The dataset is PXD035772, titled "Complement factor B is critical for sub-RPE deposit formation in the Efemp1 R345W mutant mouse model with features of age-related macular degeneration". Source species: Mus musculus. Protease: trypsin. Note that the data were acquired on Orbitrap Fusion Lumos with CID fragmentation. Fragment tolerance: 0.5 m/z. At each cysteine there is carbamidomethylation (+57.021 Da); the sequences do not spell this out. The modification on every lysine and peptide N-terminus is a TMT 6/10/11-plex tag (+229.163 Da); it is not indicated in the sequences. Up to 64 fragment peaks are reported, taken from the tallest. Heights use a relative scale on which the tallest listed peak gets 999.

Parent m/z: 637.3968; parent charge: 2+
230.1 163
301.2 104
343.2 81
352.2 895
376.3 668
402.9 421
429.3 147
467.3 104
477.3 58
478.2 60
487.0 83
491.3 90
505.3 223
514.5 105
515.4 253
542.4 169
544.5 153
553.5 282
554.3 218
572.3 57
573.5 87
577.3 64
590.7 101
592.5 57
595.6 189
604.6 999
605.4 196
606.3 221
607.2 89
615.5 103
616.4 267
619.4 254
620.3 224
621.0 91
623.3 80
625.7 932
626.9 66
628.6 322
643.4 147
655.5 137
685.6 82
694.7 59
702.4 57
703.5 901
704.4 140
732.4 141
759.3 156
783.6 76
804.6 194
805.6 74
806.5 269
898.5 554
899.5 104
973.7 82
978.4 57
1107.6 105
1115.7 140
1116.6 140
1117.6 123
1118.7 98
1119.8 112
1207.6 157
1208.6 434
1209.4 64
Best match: AQLIQDK
ID confidence: 99%
Alternative assignments: none in contention
Modifications: only the fixed ones; Calculated monoisotopic mass: 1272.7807 Da; Bonds covered: 6 of 6; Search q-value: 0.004; Source protein: Syntaxin-binding protein 1 (Stxbp1, O08599); Position in protein: 202-208; Species: Mus musculus; Order taken from the database: none
Peak identities: y1 +K at 376.3; y2 +D at 491.3; y3 +Q at 619.4; y4 +I at 732.4; y6 +QL at 973.7; b1 +A at 301.2; b2 +Q at 429.3; b3 +L at 542.4; b4 +I at 655.5; b5 +Q at 783.6; b6 +D at 898.5; a3 at 514.5; prec-18^2+ at 628.6; b6 isotope at 899.5